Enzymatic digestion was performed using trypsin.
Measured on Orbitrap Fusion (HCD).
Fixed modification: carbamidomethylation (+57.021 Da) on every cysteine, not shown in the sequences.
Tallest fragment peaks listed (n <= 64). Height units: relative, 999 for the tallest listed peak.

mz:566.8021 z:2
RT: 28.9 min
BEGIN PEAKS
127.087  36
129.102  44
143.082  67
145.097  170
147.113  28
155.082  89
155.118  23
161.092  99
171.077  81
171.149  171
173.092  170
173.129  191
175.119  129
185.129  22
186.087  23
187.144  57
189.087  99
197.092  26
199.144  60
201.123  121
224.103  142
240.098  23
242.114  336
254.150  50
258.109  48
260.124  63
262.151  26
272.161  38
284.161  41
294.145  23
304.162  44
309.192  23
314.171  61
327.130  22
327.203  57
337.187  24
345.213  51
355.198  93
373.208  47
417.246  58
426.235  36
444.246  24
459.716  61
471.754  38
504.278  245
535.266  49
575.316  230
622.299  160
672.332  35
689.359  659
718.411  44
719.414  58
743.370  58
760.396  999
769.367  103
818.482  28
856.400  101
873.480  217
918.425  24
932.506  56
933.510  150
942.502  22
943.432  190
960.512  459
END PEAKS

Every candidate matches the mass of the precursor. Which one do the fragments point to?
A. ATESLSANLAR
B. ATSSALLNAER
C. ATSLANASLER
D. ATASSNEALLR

The answer is C.

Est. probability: 99%
What each peak is:
- 145.097: a2
- 155.082: b2-H2O
- 173.092: b2
- 173.129: internal SL-CO
- 175.119: y1
- 185.129: internal LA
- 186.087: internal AN
- 201.123: internal SL
- 242.114: b3-H2O
- 254.150: internal SLA-H2O
- 260.124: b3
- 272.161: internal SLA
- 304.162: y2
- 345.213: a4
- 355.198: b4-H2O
- 373.208: b4
- 417.246: y3
- 426.235: b5-H2O
- 444.246: b5
- 471.754: y9-H2O++
- 504.278: y4
- 575.316: y5
- 672.332: y6-NH3
- 689.359: y6
- 743.370: y7-NH3
- 760.396: y7
- 873.480: y8
- 942.502: y9-H2O
- 960.512: y9
Looks chimeric with: STSSFSCLSR, 2+, precursor 566.26. Ions: b2 189.087, y2 262.151, y4 535.266, y5 622.299, y6 769.367, y7 856.400, y8 943.432